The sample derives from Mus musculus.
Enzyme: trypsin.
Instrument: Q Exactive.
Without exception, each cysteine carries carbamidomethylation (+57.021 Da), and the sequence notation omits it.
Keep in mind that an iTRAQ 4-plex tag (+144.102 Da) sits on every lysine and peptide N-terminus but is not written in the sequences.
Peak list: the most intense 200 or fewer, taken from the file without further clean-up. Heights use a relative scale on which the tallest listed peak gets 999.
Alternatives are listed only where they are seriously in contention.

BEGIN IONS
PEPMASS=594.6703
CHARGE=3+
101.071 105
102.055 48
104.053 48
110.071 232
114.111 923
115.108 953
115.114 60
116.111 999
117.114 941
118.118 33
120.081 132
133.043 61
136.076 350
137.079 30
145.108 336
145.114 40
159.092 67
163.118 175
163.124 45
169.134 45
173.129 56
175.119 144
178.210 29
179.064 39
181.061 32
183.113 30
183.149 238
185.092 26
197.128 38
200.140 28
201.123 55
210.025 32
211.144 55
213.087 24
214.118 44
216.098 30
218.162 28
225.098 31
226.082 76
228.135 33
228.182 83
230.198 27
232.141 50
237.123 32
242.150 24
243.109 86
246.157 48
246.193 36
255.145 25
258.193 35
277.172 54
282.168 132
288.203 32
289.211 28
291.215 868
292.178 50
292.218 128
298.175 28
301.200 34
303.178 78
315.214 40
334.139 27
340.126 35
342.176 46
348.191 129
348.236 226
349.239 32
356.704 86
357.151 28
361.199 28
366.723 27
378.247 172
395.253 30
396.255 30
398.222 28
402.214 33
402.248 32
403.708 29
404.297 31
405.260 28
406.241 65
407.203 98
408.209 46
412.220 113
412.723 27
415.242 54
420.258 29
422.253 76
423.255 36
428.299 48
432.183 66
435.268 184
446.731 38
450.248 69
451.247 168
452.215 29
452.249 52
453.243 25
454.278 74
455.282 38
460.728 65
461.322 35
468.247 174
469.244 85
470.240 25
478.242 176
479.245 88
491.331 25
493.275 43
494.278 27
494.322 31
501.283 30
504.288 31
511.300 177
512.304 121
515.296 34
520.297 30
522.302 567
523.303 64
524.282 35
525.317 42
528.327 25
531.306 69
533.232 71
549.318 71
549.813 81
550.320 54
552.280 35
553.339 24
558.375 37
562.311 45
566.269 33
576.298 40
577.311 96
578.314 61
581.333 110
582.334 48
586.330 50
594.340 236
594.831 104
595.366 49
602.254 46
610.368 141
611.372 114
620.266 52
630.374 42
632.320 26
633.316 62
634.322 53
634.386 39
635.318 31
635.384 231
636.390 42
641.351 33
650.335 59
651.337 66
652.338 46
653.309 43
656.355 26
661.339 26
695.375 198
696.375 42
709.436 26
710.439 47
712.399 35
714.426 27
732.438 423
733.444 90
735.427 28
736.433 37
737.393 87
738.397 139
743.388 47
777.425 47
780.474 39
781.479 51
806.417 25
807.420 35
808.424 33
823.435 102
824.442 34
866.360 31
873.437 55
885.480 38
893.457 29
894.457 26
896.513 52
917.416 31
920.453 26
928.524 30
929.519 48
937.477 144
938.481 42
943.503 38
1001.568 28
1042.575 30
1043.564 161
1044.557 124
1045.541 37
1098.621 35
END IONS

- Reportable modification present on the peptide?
  Negative.

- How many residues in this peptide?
  Residue count: 13.

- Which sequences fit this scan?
  - HWLNQNLPISSGK: 99%

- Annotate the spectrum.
  291.22,y1
348.24,y2
435.27,y3
522.30,y4
635.38,y5
732.44,y6
366.72,y6^2
282.17,b1
468.25,b2
581.33,b3
695.38,b4
348.19,b4^2
823.44,b5
412.22,b5^2
937.48,b6
469.24,b6^2
504.29,y4-H2O
714.43,y6-H2O
403.71,b5-NH3^2
920.45,b6-NH3
460.73,b6-NH3^2
737.39,b12-H2O^2
553.34,a3
298.18,internal PIS
357.15,internal NQN
453.24,internal QNLP
101.07,imm Q
110.07,imm H
159.09,imm W
145.11,intact tag
114.11,reporter
115.11,reporter
115.11,reporter
116.11,reporter
117.11,reporter
118.12,reporter M+1
292.22,y1 M+1
349.24,y2 M+1
412.72,b5^2 M+1
523.30,y4 M+1
582.33,b3 M+1
636.39,y5 M+1
696.38,b4 M+1
733.44,y6 M+1
824.44,b5 M+1
938.48,b6 M+1

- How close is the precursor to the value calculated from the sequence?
  m/z calculated: 594.6682. Resulting error: +3.5 ppm.

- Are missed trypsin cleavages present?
  It has none.

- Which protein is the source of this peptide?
  3-mercaptopyruvate sulfurtransferase (Mpst, Q99J99), residues 134 to 146.

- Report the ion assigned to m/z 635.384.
  At m/z 635.384 the ion is y5, which denotes the last 5 residues (ISSGK), charge 1+.